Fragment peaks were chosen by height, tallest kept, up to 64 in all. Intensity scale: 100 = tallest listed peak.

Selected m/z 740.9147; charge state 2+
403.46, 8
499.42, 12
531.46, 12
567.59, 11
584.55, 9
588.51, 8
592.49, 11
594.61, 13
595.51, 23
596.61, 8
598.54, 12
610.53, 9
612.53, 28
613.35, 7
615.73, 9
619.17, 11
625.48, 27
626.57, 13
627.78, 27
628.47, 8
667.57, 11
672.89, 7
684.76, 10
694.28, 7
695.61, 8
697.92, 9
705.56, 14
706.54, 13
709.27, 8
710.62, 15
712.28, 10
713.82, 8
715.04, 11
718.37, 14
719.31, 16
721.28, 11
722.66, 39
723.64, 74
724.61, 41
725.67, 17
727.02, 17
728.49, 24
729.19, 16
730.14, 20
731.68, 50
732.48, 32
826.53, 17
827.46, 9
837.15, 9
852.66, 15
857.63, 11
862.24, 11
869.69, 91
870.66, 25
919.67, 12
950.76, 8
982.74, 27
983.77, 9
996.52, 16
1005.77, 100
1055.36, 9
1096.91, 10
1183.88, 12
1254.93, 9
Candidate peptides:
#1 LIASNIQPLQNGGR - 99%
Chemical formula: C63H109N21O20
Monoisotopic mass: 1479.8158 Da
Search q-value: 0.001
Precursor neutral mass: 1479.815 Da
Labelled peaks:
403.46, 8 (y4)
499.42, 12 (b5)
531.46, 12 (y5)
567.59, 11 (n/a)
584.55, 9 (a6)
588.51, 8 (n/a)
592.49, 11 (y11++)
594.61, 13 (b6-H2O)
595.51, 23 (b6-NH3)
596.61, 8 (b6-NH3 isotope)
598.54, 12 (n/a)
610.53, 9 (n/a)
612.53, 28 (b6)
613.35, 7 (b6 isotope)
615.73, 9 (n/a)
619.17, 11 (n/a)
625.48, 27 (n/a)
626.57, 13 (n/a)
627.78, 27 (n/a)
628.47, 8 (n/a)
667.57, 11 (n/a)
672.89, 7 (n/a)
684.76, 10 (y13++)
694.28, 7 (n/a)
695.61, 8 (n/a)
697.92, 9 (n/a)
705.56, 14 (n/a)
706.54, 13 (n/a)
709.27, 8 (n/a)
710.62, 15 (n/a)
712.28, 10 (n/a)
713.82, 8 (n/a)
715.04, 11 (n/a)
718.37, 14 (n/a)
719.31, 16 (n/a)
721.28, 11 (n/a)
722.66, 39 (b7-H2O)
723.64, 74 (n/a)
724.61, 41 (n/a)
725.67, 17 (n/a)
727.02, 17 (n/a)
728.49, 24 (n/a)
729.19, 16 (n/a)
730.14, 20 (n/a)
731.68, 50 (p-H2O++)
732.48, 32 (n/a)
826.53, 17 (n/a)
827.46, 9 (n/a)
837.15, 9 (n/a)
852.66, 15 (n/a)
857.63, 11 (n/a)
862.24, 11 (n/a)
869.69, 91 (y8)
870.66, 25 (y8 isotope)
919.67, 12 (n/a)
950.76, 8 (b9)
982.74, 27 (y9)
983.77, 9 (y9 isotope)
996.52, 16 (n/a)
1005.77, 100 (n/a)
1055.36, 9 (n/a)
1096.91, 10 (y10)
1183.88, 12 (y11)
1254.93, 9 (y12)

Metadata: The analysed material came from Selaginella moellendorffii. Sample conditions: run type: fraction series; material: green tissue; extract: native protein extract, size exclusion chromatography; fraction: SEC fraction 26. Proteolysis: trypsin. Acquisition instrument: Orbitrap Fusion Lumos. The fragment scans are low resolution (about ±0.5 m/z).